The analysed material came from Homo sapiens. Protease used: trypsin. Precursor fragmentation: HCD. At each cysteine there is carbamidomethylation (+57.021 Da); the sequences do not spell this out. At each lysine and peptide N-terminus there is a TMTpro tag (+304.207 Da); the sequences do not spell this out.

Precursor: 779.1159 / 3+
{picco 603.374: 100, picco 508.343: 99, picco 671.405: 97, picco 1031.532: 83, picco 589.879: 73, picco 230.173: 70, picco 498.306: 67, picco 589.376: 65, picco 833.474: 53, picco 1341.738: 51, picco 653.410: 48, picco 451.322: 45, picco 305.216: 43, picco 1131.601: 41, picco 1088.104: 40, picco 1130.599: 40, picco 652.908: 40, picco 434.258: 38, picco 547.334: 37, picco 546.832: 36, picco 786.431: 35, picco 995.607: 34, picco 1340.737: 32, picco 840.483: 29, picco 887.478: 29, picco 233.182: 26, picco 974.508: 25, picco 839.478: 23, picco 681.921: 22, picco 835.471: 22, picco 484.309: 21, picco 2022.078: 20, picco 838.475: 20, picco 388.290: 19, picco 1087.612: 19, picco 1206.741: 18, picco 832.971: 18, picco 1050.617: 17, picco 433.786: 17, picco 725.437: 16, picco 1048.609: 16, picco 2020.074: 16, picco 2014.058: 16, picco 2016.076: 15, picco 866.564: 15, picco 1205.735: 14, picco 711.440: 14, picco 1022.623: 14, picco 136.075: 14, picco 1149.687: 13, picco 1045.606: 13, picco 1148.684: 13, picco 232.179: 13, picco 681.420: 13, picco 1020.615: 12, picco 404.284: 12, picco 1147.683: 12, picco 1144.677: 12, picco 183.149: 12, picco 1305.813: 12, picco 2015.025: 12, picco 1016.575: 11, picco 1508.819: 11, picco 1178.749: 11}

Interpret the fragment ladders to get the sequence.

The neutral mass calculated from the precursor m/z 779.1159 and charge 3+ is 2334.326 Da.

The y ladder begins at 19.018 (water plus a proton) and is read from the C-terminus:
y1 451.322: +432.304 = K(+304.21)
y2 508.343: +57.021 = G
y3 671.405: +163.062 = Y
y4 786.431: +115.026 = D
y5 887.478: +101.047 = T
y6 974.508: +87.030 = S
y7 1031.532: +57.024 = G
y8 1130.599: +99.067 = V
y10 1340.737: +210.138 = a gap (could be L/I + P, in either order)
Final y -> MH+: 994.60 = an open gap

b series (read from the N-terminus; start 1.007, a proton):
b1 434.258: +433.251 = E with the terminal +304.21
b2 866.564: +432.306 = K(+304.21)
b3 995.607: +129.043 = E
b5 1205.735: +210.128 = a gap (could be L/I + P, in either order)

Partial sequence: EKE[210.128 Da]VGSTDYGK.

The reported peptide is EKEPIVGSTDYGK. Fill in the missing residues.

210.128 = PI (calculated 210.137)
The whole peptide comes to 2334.325 Da, against 2334.326 measured.

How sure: 99%
Annotated peaks: b5 2+ 603.374, y2 508.343, y3 671.405, y7 1031.532, b3 2+ 498.306, y10 isotope 1341.738, b6 2+ isotope 653.410, y1 451.322, whole tag 305.216, y8 isotope 1131.601, y8 1130.599, b6 2+ 652.908, b1 434.258, b4 2+ isotope 547.334, b4 2+ 546.832, y4 786.431, b3 995.607, y10 1340.737, y5 887.478, y6 974.508, b5 isotope 1206.741, b10 2+ 832.971, b2 2+ 433.786, b2 866.564, b5 1205.735, Imm-Y 136.075, b7 2+ 681.420